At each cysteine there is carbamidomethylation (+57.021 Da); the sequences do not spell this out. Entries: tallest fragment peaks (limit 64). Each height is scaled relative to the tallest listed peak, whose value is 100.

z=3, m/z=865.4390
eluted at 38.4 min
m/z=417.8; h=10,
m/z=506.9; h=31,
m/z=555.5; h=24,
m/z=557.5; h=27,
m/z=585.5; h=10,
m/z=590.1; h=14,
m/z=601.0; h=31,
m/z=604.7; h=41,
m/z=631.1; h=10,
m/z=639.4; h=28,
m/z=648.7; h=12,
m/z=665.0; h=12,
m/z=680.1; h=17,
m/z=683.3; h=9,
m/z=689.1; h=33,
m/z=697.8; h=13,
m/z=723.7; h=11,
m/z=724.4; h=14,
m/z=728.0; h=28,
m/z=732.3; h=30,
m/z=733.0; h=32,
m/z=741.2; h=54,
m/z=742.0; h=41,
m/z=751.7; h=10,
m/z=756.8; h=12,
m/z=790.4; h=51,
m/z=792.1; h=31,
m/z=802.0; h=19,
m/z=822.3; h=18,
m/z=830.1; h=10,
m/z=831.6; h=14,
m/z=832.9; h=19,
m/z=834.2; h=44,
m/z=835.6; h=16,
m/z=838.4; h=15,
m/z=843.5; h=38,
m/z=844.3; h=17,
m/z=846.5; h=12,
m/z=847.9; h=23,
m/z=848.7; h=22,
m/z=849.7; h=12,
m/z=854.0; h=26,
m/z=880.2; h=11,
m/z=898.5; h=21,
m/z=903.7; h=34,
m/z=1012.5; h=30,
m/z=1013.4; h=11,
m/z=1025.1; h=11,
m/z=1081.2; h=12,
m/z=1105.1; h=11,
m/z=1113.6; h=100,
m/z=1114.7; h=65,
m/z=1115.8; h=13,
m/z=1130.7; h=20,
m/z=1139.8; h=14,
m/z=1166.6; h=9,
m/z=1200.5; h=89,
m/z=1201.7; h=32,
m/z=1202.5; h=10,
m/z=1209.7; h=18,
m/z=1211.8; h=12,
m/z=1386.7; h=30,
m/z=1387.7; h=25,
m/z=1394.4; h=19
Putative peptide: PRDEPSSENPVSVSPLLCELAAAR
Probability correct: 0.90
PTMs: only the fixed ones
Calculated mass: 2593.2806 Da
Share of listed intensity explained: 54%
Cleavages seen: 10 of 23
Measured neutral mass: 2593.295 Da
Order not shown by the fragments: P1-E8, P15-L16, C18-A21, A22-R24
Peak labels: 506.9 b9++, 555.5 b10++, 557.5 y10++, 601.0 y11++, 604.7 b11++, 639.4 b12-H2O++, 648.7 b12++, 689.1 b13-H2O++, 697.8 b13++, 741.2 b14++, 790.4 y7, 792.1 y15++, 846.5 b16++, 898.5 b8, 1012.5 b9, 1013.4 b9 isotope, 1113.6 y10, 1114.7 y10 isotope, 1130.7 b21-H2O++, 1139.8 b21++, 1200.5 y11, 1201.7 y11 isotope, 1386.7 y13, 1387.7 y13 isotope

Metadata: In terms of species, the sample is from Trypanosoma brucei. Experimental condition: material: cell lysate; treatment: affinity pull-down with TbUMSBP2 bait; extract: high-salt eluate, SDS-PAGE gel band, tryptic digest. Proteins were cut into peptides with trypsin. Data were collected with CID fragmentation on LTQ Orbitrap. Fragment m/z values are accurate only to about 0.5.